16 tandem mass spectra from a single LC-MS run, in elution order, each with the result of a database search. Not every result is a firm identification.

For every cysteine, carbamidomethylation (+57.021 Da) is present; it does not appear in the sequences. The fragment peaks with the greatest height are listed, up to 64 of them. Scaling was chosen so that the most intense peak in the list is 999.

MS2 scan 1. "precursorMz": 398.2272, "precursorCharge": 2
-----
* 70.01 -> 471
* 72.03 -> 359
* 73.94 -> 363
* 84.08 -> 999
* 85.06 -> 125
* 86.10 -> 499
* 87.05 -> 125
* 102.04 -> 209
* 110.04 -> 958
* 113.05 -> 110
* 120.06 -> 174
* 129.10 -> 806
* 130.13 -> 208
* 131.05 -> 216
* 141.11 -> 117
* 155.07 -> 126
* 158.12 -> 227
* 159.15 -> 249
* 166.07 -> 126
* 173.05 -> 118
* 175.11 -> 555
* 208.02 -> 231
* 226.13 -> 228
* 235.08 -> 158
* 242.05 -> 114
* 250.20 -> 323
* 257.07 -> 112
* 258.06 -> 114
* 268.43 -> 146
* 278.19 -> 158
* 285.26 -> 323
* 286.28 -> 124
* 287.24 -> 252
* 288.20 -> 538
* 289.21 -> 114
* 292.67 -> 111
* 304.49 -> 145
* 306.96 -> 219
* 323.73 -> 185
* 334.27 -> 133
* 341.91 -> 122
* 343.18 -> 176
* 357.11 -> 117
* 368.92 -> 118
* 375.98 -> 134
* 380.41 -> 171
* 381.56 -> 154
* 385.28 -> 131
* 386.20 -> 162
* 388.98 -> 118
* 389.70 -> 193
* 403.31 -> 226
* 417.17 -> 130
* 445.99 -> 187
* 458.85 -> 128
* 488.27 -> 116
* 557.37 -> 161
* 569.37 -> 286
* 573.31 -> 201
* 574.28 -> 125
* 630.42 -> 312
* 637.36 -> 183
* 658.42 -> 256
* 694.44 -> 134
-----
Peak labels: {"y1": 175.11, "y2": 288.20, "Imm-L/I": 86.10, "Imm-P": 70.01, "y6": 658.42, "y1-NH3": 158.12, "b2": 235.08}
Proposed peptide: HPTATIR, probability 0.60

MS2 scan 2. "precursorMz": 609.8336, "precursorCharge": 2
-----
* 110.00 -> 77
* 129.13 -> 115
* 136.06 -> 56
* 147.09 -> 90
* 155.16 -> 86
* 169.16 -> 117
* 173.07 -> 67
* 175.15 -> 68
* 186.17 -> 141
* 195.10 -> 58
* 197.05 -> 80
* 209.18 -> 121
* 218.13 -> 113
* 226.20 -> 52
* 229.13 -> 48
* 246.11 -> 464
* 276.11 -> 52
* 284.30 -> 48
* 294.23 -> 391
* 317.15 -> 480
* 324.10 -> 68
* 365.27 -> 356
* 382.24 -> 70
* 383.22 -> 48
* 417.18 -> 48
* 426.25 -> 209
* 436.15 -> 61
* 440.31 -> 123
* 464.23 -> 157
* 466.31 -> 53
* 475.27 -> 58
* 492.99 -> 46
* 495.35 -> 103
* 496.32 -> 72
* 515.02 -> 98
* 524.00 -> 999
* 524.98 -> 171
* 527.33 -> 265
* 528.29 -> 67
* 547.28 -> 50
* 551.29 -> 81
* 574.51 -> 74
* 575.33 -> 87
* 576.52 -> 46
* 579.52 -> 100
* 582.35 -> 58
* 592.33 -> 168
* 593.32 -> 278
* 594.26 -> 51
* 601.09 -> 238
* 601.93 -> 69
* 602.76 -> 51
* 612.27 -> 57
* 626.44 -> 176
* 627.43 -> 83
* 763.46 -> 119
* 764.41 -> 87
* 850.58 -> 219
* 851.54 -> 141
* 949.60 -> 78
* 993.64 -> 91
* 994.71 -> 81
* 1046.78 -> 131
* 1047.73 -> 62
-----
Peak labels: {"y10 2+": 524.00, "b6": 593.32, "y5": 527.33, "p-H2O 2+": 601.09, "y8": 850.58, "y6": 626.44, "y8 isotope": 851.54, "y4": 440.31, "y7": 763.46, "y10-H2O 2+": 515.02, "b6-H2O": 575.33, "b2-H2O": 155.16, "y6 isotope": 627.43, "y9": 949.60, "Imm-H": 110.00, "y11 2+": 574.51, "y7 2+": 382.24, "y1": 175.15, "b2": 173.07, "y5 isotope": 528.29, "y9 2+": 475.27, "y9-H2O 2+": 466.31, "b6 isotope": 594.26}
Proposed peptide: ATPVSHVSPAPR, probability 0.99
Elemental formula: C53H87N17O16 | Calculated monoisotopic mass: 1217.6517 Da

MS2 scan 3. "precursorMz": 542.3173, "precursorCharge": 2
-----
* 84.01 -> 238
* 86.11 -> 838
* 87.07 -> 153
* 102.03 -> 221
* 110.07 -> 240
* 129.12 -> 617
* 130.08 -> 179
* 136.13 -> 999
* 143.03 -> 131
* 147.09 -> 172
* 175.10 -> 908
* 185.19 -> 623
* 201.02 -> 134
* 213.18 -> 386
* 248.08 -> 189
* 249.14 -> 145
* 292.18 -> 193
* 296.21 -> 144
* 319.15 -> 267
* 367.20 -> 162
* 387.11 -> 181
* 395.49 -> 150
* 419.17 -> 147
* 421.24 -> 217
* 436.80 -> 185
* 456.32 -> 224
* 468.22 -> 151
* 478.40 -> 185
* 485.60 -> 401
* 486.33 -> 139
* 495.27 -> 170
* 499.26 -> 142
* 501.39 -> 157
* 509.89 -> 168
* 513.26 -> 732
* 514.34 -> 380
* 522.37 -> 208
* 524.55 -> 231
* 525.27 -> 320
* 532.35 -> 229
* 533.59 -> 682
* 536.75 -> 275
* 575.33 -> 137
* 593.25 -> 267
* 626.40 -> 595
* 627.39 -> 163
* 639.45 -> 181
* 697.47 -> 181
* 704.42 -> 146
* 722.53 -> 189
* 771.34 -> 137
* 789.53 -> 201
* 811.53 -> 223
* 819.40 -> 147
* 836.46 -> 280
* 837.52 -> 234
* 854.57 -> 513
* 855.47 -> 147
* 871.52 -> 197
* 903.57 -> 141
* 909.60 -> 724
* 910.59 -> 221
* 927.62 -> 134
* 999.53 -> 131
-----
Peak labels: -
Proposed peptide: unassigned

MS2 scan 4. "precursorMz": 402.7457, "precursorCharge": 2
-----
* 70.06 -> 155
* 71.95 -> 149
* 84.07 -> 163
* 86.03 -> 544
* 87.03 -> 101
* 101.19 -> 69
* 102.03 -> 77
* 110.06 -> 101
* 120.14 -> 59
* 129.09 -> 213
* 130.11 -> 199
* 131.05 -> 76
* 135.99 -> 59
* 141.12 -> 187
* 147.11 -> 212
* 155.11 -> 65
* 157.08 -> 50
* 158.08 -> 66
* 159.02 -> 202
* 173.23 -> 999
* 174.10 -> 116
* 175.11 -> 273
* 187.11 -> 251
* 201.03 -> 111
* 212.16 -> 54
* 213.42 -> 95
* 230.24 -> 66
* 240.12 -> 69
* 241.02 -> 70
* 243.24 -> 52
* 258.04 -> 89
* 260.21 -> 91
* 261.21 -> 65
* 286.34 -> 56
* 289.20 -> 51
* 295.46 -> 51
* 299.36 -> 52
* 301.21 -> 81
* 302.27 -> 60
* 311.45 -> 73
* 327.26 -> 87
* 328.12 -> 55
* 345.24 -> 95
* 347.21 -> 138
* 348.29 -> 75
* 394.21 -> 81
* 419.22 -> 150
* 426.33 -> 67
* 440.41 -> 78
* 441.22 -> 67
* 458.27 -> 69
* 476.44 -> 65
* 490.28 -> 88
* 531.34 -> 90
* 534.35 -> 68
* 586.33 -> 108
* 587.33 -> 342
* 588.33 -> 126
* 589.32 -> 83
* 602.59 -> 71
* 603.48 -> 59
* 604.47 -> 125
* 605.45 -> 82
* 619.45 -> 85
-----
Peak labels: -
Proposed peptide: none found

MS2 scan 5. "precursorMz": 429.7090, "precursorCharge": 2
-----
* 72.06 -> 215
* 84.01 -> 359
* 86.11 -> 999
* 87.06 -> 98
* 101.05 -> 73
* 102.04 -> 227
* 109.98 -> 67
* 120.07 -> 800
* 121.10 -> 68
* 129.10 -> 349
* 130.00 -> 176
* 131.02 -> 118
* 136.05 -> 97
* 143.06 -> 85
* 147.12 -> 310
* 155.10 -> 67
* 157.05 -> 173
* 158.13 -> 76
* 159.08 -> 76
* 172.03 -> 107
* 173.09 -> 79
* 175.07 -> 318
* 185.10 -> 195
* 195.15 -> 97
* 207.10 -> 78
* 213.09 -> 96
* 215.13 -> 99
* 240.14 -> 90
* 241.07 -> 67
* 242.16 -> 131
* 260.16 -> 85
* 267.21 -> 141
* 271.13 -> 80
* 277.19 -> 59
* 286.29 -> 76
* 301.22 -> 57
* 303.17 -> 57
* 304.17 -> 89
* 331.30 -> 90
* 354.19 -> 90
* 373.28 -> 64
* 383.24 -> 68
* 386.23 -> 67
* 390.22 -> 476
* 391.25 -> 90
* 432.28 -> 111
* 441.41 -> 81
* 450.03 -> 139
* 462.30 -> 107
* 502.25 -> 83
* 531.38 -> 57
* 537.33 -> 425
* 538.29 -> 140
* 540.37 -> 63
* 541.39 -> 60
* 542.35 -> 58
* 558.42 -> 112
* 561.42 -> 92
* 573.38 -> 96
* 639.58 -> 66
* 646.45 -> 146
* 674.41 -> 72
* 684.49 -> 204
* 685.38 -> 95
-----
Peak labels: {"Imm-F": 120.07, "y4": 390.22, "y5": 537.33, "b2 or y1": 175.07, "a2": 147.12, "b2-H2O": 157.05, "y2-NH3": 215.13, "y4 isotope": 391.25, "b3-H2O": 304.17, "y7 2+": 386.23, "y4-NH3": 373.28, "y3": 303.17}
Proposed peptide: SSFFSAGR, probability 0.95
Elemental formula: C38H55N11O12 | Calculated monoisotopic mass: 857.4032 Da

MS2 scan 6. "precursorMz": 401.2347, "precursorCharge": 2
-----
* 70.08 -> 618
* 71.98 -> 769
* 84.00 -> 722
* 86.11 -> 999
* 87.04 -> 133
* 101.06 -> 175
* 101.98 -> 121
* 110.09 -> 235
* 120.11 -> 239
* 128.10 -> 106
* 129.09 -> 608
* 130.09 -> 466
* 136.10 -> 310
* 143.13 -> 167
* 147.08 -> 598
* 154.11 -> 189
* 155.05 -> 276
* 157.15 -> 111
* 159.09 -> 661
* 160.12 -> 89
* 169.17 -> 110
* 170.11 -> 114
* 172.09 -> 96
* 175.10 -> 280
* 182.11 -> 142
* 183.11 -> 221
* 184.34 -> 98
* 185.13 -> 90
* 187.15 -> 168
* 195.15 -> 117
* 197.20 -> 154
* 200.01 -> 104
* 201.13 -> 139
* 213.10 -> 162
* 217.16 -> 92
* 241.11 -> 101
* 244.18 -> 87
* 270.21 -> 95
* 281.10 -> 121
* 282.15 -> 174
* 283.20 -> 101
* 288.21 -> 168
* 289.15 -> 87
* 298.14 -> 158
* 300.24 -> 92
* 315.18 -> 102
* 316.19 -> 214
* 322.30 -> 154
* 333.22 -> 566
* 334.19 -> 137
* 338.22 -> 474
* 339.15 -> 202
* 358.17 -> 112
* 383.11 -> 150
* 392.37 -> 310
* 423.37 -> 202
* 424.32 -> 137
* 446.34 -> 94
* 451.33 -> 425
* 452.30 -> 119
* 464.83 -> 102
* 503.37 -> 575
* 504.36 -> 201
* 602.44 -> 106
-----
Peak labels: {"Imm-L/I": 86.11, "Imm-V": 71.98, "Imm-W": 159.09, "y1-H2O": 129.09, "y1": 147.08, "y4": 503.37, "y2": 333.22, "b4-H2O": 338.22, "b5-H2O": 451.33, "p-H2O 2+": 392.37, "b2-NH3": 183.11, "y4 isotope": 504.36, "a1": 101.06, "b3-NH3": 282.15, "b2-H2O": 182.11, "b3-H2O": 281.10, "y5": 602.44, "b2": 200.01, "y2-H2O": 315.18, "a2": 172.09, "y3": 446.34}
Proposed peptide: QAVGIWK, probability 0.90
Elemental formula: C38H60N10O9 | Calculated monoisotopic mass: 800.4545 Da

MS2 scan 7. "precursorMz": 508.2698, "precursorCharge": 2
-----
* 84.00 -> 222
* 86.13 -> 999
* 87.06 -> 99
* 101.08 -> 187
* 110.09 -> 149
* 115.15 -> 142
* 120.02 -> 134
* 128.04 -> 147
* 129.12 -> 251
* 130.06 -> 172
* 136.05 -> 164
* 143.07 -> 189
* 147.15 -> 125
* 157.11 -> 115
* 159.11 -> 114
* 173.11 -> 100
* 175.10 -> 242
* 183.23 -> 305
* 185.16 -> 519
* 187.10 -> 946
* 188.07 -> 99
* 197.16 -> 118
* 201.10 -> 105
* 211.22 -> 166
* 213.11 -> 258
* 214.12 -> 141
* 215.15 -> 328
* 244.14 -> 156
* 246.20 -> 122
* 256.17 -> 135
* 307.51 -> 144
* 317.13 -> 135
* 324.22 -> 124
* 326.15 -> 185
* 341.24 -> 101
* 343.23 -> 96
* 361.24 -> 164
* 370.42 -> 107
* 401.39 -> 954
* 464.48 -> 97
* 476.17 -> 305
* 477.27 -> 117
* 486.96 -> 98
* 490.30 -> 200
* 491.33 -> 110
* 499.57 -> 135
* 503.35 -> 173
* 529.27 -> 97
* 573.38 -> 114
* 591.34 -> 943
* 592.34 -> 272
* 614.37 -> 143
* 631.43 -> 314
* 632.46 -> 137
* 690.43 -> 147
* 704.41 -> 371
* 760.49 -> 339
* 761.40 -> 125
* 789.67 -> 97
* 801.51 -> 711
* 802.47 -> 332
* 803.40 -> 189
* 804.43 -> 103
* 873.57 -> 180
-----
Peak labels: {"Imm-L/I": 86.13, "y6": 760.49, "y5": 631.43, "y1": 175.10, "b2": 143.07, "y7": 873.57, "y4": 503.35, "y5-NH3": 614.37, "a2": 115.15, "y5 isotope": 632.46, "p-H2O 2+": 499.57, "b3": 256.17, "y3": 317.13, "y6 isotope": 761.40, "y2": 246.20, "Imm-W": 159.11}
Proposed peptide: AALEQWAAR, probability 0.99
Elemental formula: C45H70N14O13 | Calculated monoisotopic mass: 1014.5247 Da

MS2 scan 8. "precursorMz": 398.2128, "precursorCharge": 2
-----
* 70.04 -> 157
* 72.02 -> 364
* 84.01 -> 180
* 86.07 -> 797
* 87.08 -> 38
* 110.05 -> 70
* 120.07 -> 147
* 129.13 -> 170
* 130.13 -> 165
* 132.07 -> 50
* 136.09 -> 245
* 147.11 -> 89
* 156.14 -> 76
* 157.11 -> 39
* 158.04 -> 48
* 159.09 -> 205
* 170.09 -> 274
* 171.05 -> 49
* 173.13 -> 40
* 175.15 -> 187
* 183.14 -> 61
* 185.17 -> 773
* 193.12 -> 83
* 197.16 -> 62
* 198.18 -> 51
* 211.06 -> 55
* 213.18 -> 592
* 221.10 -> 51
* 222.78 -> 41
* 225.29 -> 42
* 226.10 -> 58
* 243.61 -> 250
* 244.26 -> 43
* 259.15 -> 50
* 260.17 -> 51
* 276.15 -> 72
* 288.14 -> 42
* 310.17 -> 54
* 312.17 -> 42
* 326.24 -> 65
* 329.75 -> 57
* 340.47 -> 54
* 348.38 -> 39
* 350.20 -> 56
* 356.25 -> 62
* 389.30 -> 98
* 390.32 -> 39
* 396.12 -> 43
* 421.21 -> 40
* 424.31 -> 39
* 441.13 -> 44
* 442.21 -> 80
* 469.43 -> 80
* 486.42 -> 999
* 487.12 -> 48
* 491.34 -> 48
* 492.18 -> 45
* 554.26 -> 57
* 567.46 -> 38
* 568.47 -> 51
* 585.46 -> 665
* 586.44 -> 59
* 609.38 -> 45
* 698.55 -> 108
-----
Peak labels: {"y4": 486.42, "y5": 585.46, "Imm-V": 72.02, "y4 2+": 243.61, "a1": 84.01, "y1-H2O": 129.13, "p-H2O 2+": 389.30, "y1": 147.11, "b2-H2O": 193.12, "y4-NH3": 469.43, "Imm-H": 110.05, "a2": 183.14, "y5 isotope": 586.44, "b3": 310.17, "y5-NH3": 568.47, "b4-NH3": 424.31}
Proposed peptide: (pyro)-QVVMAHK, probability 0.30

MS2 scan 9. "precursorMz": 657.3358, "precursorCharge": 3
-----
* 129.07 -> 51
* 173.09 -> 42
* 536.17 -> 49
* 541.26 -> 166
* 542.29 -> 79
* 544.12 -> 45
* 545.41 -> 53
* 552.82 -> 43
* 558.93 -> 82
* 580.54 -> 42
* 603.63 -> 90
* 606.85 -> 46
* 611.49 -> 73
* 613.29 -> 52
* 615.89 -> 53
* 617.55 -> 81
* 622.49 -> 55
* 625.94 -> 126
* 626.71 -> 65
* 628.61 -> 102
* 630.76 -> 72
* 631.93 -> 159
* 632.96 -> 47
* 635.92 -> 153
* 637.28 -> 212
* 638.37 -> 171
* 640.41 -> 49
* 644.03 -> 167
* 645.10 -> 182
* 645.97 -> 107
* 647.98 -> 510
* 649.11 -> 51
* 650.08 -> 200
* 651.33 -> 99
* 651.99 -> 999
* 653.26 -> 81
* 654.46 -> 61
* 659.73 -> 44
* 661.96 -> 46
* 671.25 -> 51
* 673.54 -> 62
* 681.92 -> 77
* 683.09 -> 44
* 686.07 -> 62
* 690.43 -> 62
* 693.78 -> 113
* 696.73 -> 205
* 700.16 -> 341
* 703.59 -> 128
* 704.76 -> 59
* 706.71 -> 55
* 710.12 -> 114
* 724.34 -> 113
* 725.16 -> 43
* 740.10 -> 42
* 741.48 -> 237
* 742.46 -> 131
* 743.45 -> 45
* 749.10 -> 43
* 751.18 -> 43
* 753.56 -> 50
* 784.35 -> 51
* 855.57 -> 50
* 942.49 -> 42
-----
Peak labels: {"y7": 741.48, "y6-NH3": 637.28, "y5": 541.26, "y7 isotope": 742.46, "y15 2+ or y7-NH3": 724.34, "p-H2O 3+": 651.33, "b12 2+": 558.93, "y5 isotope": 542.29}
Proposed peptide: LPSPQGSSSSTSLSLGTAHR, probability 0.45

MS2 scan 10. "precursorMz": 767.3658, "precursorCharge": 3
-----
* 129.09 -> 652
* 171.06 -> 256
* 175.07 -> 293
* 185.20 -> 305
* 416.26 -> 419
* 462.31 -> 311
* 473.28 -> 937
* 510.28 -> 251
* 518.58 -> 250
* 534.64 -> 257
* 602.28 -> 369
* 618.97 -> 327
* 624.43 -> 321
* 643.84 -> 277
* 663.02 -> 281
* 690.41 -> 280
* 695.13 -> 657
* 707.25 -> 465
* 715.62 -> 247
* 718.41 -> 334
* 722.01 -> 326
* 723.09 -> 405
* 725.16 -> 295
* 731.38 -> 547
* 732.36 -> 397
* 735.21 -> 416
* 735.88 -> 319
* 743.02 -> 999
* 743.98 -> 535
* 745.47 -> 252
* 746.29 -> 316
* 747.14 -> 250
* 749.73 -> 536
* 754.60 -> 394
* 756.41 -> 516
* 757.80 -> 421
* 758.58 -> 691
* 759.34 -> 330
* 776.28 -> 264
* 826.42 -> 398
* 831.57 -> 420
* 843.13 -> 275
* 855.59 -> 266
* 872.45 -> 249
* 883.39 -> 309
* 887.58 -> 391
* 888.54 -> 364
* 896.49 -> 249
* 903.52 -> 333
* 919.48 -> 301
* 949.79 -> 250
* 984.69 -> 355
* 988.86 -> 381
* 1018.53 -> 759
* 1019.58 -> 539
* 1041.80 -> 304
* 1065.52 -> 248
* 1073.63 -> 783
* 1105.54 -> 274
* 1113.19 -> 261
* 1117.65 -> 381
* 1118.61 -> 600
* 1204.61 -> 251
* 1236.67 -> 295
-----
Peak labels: {"y5": 473.28, "y14 2+": 695.13, "b2": 129.09, "y7": 731.38, "b16 2+": 707.25, "y4": 416.26, "b17 2+": 735.21, "y9": 887.58, "y11": 1117.65, "y6": 602.28, "b8": 624.43, "y1": 175.07, "y15 2+": 745.47, "b13-H2O": 1065.52}
Proposed peptide: GAPGGVGQADTATVETGVEEGPSGR at M+1, probability 0.90
Elemental formula: C93H151N29O39 | Calculated monoisotopic mass: 2298.0724 Da

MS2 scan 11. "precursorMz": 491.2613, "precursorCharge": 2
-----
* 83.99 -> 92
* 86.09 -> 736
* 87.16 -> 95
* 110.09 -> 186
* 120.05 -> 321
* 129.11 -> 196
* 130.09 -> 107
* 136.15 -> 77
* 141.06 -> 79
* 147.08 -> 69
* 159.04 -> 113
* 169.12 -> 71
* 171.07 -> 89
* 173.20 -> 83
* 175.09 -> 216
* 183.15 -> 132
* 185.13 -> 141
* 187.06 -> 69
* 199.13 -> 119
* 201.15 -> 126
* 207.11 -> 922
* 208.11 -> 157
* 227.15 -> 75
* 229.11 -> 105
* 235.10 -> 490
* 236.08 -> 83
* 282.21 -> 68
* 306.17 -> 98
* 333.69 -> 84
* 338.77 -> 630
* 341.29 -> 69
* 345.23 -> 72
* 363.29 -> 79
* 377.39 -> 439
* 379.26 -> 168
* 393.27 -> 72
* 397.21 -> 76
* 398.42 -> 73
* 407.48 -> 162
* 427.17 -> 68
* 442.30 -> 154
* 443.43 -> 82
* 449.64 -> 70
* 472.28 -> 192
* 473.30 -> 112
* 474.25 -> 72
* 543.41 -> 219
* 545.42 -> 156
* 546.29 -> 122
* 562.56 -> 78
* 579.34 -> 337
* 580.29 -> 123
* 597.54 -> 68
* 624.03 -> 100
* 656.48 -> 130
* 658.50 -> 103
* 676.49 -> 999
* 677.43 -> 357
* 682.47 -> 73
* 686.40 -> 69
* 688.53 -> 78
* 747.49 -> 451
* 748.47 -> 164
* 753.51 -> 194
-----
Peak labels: -
Proposed peptide: no reliable match

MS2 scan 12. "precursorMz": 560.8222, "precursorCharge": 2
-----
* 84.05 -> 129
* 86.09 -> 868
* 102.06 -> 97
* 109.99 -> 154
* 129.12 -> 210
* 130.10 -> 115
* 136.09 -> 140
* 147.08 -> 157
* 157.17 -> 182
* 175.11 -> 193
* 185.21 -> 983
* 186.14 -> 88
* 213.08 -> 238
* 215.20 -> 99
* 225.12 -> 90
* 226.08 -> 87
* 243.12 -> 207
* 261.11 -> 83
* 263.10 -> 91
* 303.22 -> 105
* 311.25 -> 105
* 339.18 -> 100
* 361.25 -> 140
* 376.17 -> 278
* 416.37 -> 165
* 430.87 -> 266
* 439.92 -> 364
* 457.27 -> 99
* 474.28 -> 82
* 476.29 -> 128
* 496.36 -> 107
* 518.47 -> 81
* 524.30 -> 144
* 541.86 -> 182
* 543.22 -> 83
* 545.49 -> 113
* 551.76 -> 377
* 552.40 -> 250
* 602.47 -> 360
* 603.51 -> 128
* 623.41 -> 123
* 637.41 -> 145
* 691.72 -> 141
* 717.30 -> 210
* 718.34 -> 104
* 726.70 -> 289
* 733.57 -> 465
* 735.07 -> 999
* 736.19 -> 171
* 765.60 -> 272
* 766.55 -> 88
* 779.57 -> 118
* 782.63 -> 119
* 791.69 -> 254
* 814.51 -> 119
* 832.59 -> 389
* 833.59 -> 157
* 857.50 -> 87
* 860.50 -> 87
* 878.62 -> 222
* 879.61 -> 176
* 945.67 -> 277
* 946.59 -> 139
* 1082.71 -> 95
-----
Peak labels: {"Imm-L/I": 86.09, "p-H2O 2+": 551.76, "y8 2+": 439.92, "y6": 602.47, "y7": 765.60, "y8": 878.62, "y1-H2O": 129.12, "b2": 243.12, "y4": 416.37, "y1": 147.08, "Imm-Y": 136.09, "y6 isotope": 603.51, "y3": 303.22, "b3-NH3": 339.18, "a2": 215.20, "b2-H2O": 225.12, "y7 isotope": 766.55, "b8-H2O": 857.50}
Proposed peptide: QNLYSVLGVK, probability 0.95
Elemental formula: C51H85N13O15 | Calculated monoisotopic mass: 1119.6288 Da

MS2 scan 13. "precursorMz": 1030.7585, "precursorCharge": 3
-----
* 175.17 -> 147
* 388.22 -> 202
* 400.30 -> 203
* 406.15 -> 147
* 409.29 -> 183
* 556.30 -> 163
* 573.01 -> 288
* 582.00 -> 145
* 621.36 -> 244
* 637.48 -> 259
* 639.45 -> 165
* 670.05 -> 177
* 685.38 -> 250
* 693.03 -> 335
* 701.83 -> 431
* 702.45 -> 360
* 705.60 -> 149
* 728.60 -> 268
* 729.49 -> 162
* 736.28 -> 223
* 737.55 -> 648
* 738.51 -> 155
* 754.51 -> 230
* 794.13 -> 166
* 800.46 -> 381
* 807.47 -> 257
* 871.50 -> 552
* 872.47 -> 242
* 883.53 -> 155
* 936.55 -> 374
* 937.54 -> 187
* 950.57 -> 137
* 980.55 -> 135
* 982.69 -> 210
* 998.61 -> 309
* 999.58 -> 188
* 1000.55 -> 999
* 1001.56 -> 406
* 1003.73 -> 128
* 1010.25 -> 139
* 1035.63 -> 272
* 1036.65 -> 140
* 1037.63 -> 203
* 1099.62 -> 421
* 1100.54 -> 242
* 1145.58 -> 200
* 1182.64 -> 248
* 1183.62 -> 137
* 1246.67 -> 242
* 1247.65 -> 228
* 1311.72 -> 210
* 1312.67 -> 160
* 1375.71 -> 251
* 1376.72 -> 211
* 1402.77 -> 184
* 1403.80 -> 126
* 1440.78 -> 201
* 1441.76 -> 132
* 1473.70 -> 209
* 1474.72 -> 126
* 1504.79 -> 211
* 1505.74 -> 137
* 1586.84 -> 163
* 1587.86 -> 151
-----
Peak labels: -
Proposed peptide: none found

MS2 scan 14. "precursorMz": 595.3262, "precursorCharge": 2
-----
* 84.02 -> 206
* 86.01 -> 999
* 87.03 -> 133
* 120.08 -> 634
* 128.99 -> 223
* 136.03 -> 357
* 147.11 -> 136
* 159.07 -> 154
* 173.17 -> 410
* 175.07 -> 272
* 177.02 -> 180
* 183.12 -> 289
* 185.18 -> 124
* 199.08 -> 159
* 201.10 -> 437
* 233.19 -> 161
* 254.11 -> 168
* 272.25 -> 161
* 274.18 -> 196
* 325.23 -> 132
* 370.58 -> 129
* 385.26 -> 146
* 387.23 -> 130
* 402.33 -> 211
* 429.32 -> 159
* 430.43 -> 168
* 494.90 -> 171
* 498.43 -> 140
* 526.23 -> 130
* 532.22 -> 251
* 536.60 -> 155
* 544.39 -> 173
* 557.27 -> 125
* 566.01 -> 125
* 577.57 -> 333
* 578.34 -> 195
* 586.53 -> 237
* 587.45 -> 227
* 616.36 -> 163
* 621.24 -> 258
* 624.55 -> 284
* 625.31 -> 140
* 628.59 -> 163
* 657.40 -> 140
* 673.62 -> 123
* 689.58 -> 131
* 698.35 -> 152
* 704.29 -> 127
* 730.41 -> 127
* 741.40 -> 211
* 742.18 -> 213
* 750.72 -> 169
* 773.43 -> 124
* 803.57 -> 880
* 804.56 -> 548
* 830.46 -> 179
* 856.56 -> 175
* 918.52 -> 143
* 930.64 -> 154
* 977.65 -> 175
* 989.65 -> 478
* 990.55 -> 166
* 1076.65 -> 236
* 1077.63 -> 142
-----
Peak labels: {"y7": 803.57, "Imm-F": 120.08, "y7 isotope": 804.56, "y9": 989.65, "b2": 201.10, "a2": 173.17, "y5": 577.57, "b2-H2O": 183.12, "p-H2O 2+": 586.53, "y10": 1076.65, "y7 2+": 402.33, "y4": 430.43, "y9 isotope": 990.55, "b3": 272.25, "b9": 930.64, "y8": 918.52, "y10 isotope": 1077.63, "y1": 147.11, "b4": 387.23}
Proposed peptide: LSADPEFGILK, probability 0.95
Elemental formula: C55H88N12O17 | Calculated monoisotopic mass: 1188.6390 Da

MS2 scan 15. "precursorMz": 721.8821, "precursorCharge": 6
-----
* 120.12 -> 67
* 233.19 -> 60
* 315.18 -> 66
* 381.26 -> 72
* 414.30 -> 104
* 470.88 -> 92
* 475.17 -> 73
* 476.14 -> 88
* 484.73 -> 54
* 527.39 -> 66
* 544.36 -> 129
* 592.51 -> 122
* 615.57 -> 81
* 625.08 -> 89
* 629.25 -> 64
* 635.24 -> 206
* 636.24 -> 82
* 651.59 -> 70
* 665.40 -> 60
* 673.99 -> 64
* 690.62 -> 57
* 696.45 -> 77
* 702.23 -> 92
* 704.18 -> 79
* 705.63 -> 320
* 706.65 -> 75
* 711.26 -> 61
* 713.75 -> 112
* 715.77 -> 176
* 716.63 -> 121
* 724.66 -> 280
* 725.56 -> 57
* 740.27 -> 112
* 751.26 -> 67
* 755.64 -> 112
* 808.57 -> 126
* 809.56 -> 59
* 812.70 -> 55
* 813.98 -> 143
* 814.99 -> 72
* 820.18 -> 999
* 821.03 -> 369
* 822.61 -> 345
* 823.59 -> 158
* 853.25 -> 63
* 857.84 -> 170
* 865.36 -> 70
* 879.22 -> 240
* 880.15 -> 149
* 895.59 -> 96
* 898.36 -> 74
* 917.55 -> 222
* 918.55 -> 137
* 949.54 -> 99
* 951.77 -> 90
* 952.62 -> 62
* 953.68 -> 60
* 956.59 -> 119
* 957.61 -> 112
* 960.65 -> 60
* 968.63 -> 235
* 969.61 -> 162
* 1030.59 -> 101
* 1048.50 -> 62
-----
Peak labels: {"y22 3+": 820.18, "b15 2+": 822.61, "y12 2+": 705.63, "b16 2+": 879.22, "y23 3+": 857.84, "b4": 544.36, "y8": 956.59, "b6": 740.27, "y24 3+": 895.59, "y6": 696.45, "b4-NH3": 527.39, "b12 2+": 673.99, "y14 2+": 812.70}
Proposed peptide: DHQYPVPVSHSVTPVLLPGDHTQVVDVPVEKPYVVVHDK, probability 0.90
Elemental formula: C198H305N51O58 | Calculated monoisotopic mass: 4325.2485 Da

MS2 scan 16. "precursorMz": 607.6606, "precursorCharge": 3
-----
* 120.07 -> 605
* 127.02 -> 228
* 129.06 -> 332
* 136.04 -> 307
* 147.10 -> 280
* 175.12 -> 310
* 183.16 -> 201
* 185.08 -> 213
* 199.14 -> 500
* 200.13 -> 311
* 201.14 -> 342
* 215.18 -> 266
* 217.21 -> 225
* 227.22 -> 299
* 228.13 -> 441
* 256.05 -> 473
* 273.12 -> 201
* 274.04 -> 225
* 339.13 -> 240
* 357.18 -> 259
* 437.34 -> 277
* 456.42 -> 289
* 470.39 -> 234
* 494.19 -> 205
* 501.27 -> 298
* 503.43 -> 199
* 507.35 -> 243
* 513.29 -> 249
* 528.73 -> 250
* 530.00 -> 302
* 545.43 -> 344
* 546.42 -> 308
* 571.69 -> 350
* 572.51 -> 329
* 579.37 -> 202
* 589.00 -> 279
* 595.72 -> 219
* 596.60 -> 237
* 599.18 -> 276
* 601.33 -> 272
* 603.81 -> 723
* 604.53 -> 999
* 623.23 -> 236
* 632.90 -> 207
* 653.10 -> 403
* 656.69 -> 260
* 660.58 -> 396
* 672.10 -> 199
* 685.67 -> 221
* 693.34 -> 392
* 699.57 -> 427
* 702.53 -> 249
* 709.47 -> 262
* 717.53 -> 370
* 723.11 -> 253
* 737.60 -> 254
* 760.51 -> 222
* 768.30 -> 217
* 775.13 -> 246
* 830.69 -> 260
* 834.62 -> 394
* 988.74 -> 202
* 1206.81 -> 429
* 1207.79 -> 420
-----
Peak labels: -
Proposed peptide: no peptide assigned

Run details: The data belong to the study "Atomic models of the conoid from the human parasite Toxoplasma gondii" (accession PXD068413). The sample is from Toxoplasma gondii. The protein sample was treated with trypsin for digestion. Instrument used: Orbitrap Eclipse. The fragment scans are low resolution (about ±0.5 m/z).